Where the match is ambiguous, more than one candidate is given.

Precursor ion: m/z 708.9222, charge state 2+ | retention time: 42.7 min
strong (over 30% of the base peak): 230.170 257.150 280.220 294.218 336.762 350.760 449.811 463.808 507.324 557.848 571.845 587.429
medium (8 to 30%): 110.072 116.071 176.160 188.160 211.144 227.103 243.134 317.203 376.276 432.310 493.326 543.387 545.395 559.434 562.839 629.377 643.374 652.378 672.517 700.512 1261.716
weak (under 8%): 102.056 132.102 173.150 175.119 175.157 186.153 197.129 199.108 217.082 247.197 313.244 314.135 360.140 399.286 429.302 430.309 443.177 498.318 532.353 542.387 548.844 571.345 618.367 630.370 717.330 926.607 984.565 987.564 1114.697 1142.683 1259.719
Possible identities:
* (tmt)-K(tmt)LPESEE(me)L, probable
Mods: a TMT 6/10/11-plex tag on the N-terminus, a TMT 6/10/11-plex tag on K1 and methylation on E7; Elemental formula: C58[13C]8H111N11[15N]2O20; Mass error: +1.5 ppm; Share of listed intensity explained: 46%; Source protein: Myozenin-3 (Myoz3, Q8R4E4); Position in protein: 238-245; Organism: Mus musculus; Precursor neutral mass: 1415.830 Da
Interpreted peaks: {"132.102": "y1+", "717.330": "y6+", "587.429": "b1+", "700.512": "b2+", "926.607": "b4+", "463.808": "b4++", "507.324": "b5++", "1142.683": "b6+", "571.845": "b6++", "643.374": "b7++", "257.150": "y2-H2O+", "498.318": "b5-H2O++", "562.839": "b6-H2O++", "559.434": "a1+", "672.517": "a2+", "314.135": "internal PES", "360.140": "internal SEE(me)", "443.177": "internal PESE", "102.056": "imm. E", "230.170": "whole tag"}

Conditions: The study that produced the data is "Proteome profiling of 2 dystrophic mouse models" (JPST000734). Biological source: Mus musculus. Sample details: strain: C57BL/6 background; material: tibialis anterior muscle; health: mixed: healthy and Duchenne muscular dystrophy models; time: 16 weeks of age; multiplexed genotypes: wild type, mdx, mdx52 (3 mice each); fraction: IEF fraction 57. The peptides result from digestion with trypsin. Fragmentation by HCD; spectra measured on Q Exactive.